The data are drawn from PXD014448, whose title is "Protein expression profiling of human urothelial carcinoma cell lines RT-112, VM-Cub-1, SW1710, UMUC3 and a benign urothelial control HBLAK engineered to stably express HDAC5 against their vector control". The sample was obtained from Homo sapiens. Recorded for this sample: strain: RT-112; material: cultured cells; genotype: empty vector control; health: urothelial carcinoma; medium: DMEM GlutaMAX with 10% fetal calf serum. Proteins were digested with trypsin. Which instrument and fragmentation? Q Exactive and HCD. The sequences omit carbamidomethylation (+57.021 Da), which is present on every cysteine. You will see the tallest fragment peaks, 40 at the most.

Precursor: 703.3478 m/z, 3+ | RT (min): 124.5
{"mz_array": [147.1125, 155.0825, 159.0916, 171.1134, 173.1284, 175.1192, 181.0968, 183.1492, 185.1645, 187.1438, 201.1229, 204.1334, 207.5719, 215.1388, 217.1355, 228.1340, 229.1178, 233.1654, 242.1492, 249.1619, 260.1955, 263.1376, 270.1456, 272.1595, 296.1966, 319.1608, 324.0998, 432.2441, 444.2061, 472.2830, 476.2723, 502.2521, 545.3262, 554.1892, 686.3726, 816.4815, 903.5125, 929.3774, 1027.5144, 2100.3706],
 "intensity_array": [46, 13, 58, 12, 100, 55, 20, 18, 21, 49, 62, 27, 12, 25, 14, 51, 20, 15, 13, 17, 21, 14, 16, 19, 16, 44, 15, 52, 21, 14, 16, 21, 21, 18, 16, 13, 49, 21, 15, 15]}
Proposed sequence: YCTEIFDYLSLSAIIDGK (99%)
Calculated mass: 2107.0184 Da
Intensity explained: 31%
Order not fixed by the main ion series: Y1-C2, T3-E4, I5-D7, Y8-L9, L11-A13
Ion assignments: y_1 +K (147.11), y_2 +G (204.13), y_3 +D (319.16), y_4 +I (432.24), y_5 +I (545.33), y_8 +LSA (816.48), y_9 +S (903.51), b_2 +YC (324.10), b_4 +TE (554.19), b_7 +IFD (929.38), y_7-NH3 (686.37), LSA internal (272.16)